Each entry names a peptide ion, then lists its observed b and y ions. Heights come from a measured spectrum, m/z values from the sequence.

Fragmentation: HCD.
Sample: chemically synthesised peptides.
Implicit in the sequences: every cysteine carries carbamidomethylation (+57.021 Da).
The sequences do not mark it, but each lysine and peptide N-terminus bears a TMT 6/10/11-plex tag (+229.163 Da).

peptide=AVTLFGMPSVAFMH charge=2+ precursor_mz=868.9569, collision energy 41
156.077  100 <y1>
287.117  23 <y2>
301.207  27 <b1>
400.276  26 <b2>
434.186  5 <y3>
501.323  40 <b3>
505.223  3 <y4>
614.407  41 <b4>
761.476  23 <b5>
788.376  1 <y7>
818.497  75 <b6>
949.538  30 <b7>
1133.623  4 <b9>

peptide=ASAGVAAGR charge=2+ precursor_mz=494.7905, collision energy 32
175.119  68 <y1>
232.140  9 <y2>
301.207  47 <b1>
303.178  10 <y3>
374.215  13 <y4>
388.239  22 <b2>
459.276  17 <b3>
516.298  42 <b4>
530.305  20 <y6>
601.342  21 <y7>
615.366  93 <b5>
686.403  100 <b6>
688.374  82 <y8>
757.441  68 <b7>
814.462  57 <b8>

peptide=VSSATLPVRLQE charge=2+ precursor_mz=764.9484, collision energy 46
148.060  2 <y1>
276.119  7 <y2>
329.239  72 <b1>
389.203  5 <y3>
416.271  39 <b2>
503.303  39 <b3>
545.304  10 <y4>
570.851  6 <b9++>
574.340  68 <b4>
644.373  2 <y5>
675.387  100 <b5>
741.425  22 <y6>
788.472  40 <b6>
854.509  7 <y7>
885.524  2 <b7>
955.557  5 <y8>
984.593  5 <b8>
1026.594  5 <y9>
1113.626  5 <y10>
1200.658  14 <y11>